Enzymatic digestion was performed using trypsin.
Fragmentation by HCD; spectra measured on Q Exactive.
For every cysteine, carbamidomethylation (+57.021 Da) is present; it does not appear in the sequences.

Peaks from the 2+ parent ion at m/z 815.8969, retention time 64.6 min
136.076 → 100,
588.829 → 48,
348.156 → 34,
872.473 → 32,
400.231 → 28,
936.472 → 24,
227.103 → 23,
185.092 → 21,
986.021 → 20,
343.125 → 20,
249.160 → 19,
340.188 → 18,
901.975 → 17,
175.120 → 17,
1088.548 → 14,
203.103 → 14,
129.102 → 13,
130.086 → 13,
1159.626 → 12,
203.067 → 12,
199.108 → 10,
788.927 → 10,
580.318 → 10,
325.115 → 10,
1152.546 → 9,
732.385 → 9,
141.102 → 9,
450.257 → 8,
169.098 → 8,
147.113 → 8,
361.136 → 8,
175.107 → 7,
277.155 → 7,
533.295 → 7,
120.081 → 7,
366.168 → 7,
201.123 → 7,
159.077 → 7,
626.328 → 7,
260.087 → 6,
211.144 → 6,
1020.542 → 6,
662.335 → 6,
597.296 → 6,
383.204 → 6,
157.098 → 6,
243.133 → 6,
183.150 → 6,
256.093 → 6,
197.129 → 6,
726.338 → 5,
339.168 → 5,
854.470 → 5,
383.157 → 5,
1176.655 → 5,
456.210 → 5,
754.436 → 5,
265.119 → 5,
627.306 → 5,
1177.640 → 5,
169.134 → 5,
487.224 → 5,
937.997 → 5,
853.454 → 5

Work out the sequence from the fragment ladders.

In neutral form, the 2+ precursor at m/z 815.8969 has a mass of 1629.779 Da.

y series from the C-terminal end, starting value H2O + H+ (19.018):
y1 147.113: +128.095 = K
y ion 450.257: +303.144 = maybe M(+15.99) + R; order not shown
y ion 597.296: +147.039 = M(+15.99)
y ion 726.338: +129.042 = E
y ion 936.472: +210.134 = maybe L/I + P; order not shown
y ion 1152.546: +216.074 = maybe D + T, or E + S; order not shown
Subtract the last y ion from the whole peptide (MH+): 478.24 = an open gap

b series from the N-terminal end, starting value H+ (1.007):
b2 203.103: +202.096 = maybe A + M, or T + T; order not shown
b3 366.168: +163.065 = Y

b 366.168 plus y 1152.546 differs from the neutral mass plus two protons by 113.08 = L/I

Result: (202.096 Da)YL(216.074 Da)(210.134 Da)EM[Oxidation](303.144 Da)K, incomplete where a mass is shown. Any L could be I.

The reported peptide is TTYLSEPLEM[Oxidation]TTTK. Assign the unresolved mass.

TT accounts for the 202.096 gap (calc. 202.095).
SE accounts for the 216.074 gap (calc. 216.075).
PL accounts for the 210.134 gap (calc. 210.137).
TTT accounts for the 303.144 gap (calc. 303.143).
Peptide mass: 1629.781 Da (calculated).

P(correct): 99%
Matched peaks: 129.102 [y1-H2O+], 130.086 [y1-NH3+], 136.076 [imm Y], 147.113 [y1+], 175.107 [a2+], 185.092 [b2-H2O+], 203.103 [b2+], 340.188 [int EPL], 348.156 [b3-H2O+], 366.168 [b3+], 450.257 [y4+], 487.224 [int PLEM[Oxidation]], 533.295 [y5-CH4SO+], 597.296 [y5+], 662.335 [y6-CH4SO+], 726.338 [y6+], 872.473 [y8-CH4SO+], 936.472 [y8+], 1088.548 [y10-CH4SO+], 1152.546 [y10+]